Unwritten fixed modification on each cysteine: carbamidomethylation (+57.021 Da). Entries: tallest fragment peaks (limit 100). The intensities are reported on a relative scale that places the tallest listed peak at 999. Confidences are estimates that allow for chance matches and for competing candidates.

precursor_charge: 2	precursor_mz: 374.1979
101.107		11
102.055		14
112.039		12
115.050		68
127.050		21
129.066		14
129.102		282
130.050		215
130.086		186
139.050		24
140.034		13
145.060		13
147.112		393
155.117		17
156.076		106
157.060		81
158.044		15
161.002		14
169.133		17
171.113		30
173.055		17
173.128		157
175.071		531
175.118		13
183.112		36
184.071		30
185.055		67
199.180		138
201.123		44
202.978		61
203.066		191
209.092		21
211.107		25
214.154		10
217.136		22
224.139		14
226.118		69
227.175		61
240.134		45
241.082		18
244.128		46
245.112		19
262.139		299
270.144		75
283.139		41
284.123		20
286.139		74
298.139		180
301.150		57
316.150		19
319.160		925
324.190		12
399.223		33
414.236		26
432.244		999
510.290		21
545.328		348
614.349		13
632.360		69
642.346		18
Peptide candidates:
1. DSLLGDK - tentative
2. DSLIGDK - tentative
The sequence fits with Ile and with Leu.
Fragment matches, taking the likeliest candidate: Imm-K at 101.107; y1-H2O at 129.102; y1-NH3 at 130.086; internal GD-CO at 145.060; y1 at 147.112; internal LG at 171.113; internal GD at 173.055; internal SL-CO at 173.128; a2 at 175.071; internal SL-H2O at 183.112; b2-H2O at 185.055; internal LL-CO at 199.180; internal SL at 201.123; b2 at 203.066; internal LL at 227.175; y2-H2O at 244.128; y2-NH3 at 245.112; y2 at 262.139; internal LGD at 286.139; b3-H2O at 298.139; y3-H2O at 301.150; b3 at 316.150; y3 at 319.160; internal LLGD at 399.223; y4-H2O at 414.236; y4 at 432.244; y5 at 545.328; y6-H2O at 614.349; y6 at 632.360

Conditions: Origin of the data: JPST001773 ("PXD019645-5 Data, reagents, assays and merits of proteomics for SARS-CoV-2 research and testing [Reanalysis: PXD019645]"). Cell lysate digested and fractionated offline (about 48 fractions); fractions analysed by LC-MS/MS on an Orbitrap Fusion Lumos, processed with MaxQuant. Proteolysis was carried out with trypsin. Tandem mass spectra were obtained on Orbitrap Fusion Lumos.